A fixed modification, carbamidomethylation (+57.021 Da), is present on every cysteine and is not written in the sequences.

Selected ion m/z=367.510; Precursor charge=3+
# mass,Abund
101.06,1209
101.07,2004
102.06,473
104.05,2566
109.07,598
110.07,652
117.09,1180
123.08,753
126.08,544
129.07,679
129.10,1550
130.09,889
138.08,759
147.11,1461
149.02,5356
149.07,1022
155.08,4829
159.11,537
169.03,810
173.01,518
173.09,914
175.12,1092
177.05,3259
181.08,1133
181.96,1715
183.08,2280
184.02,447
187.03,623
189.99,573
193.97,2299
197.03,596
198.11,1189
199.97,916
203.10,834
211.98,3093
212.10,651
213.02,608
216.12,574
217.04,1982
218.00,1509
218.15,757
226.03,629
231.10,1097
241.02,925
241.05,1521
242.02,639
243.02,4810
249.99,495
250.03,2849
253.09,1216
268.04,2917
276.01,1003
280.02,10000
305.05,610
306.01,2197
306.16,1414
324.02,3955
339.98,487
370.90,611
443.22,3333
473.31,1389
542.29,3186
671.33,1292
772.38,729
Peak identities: 102.06 a1; 104.05 immonium M; 110.07 immonium H; 173.09 a2; 175.12 y1; 183.08 b2-H2O; 306.16 y2; 443.22 y3; 542.29 y4; 671.33 y5; 772.38 y6
Putative peptide: EAGATEVHMR - 99%
PTMs: none; Matched intensity: 17%; Species: Synechocystis sp.; Measured neutral mass: 1099.508 Da; Order taken from the database: E1-A4

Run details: Taxon: Synechocystis sp. PCC 6803. Sample conditions: strain: PCC 6803; material: cells; genotype: wild type with plasmid pVZ322S expressing Slr1079-3xFLAG; treatment: bait: Slr1079-3xFLAG; time: 24 h after rhamnose induction; medium: CD medium (high-density cultivation); extract: anti-FLAG co-immunoprecipitation eluate. The protease here was trypsin. The spectra were recorded on Q Exactive HF. Note that fragments of known charge are reported as if singly charged.